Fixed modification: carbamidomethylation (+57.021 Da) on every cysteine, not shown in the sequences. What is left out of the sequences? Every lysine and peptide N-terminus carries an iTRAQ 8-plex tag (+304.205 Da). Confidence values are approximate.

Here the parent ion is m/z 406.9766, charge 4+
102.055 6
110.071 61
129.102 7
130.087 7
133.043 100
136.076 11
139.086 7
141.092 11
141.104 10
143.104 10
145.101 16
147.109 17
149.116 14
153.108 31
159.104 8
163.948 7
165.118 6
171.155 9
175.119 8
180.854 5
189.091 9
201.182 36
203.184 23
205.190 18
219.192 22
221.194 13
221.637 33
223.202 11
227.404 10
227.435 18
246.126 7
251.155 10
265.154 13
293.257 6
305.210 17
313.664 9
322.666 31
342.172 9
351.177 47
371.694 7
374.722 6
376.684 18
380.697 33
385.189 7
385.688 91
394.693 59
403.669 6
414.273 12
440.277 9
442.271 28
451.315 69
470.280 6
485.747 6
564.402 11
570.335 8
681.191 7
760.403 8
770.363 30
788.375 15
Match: HSDGSLCIK - firm
Modified residues: only the fixed ones
Elemental formula: C55[13C]14H117N19[15N]2O21S
Mass error: -5.6 ppm
Matched intensity: 56%
Backbone bonds with an ion: 7 of 8
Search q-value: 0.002
Source protein: Signal recognition particle 9 kDa protein (SRP9, A0A452DSJ6)
Protein positions: 33-41
Organism: Capra hircus
Precursor neutral mass: 1623.877 Da
Fragment ions: 110.07 -> imm H; 133.04 -> imm C(cam); 221.64 -> b1^2; 265.15 -> b2^2; 305.21 -> tag ion; 313.66 -> b3-18^2; 322.67 -> b3^2; 342.17 -> b4-18^2; 351.18 -> b4^2; 385.69 -> b5-18^2; 394.69 -> b5^2; 414.27 -> a1; 442.27 -> b1; 451.32 -> y1; 564.40 -> y2; 770.36 -> b5-18; 788.38 -> b5

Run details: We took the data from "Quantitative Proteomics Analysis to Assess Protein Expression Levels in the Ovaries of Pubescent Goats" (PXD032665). Species: Capra hircus. Recorded for this sample: strain: Anhui white goat; material: ovary; itraq mix: prepubertal and pubertal ovaries. The proteins were cleaved with trypsin. For these measurements the instrument was Q Exactive HF.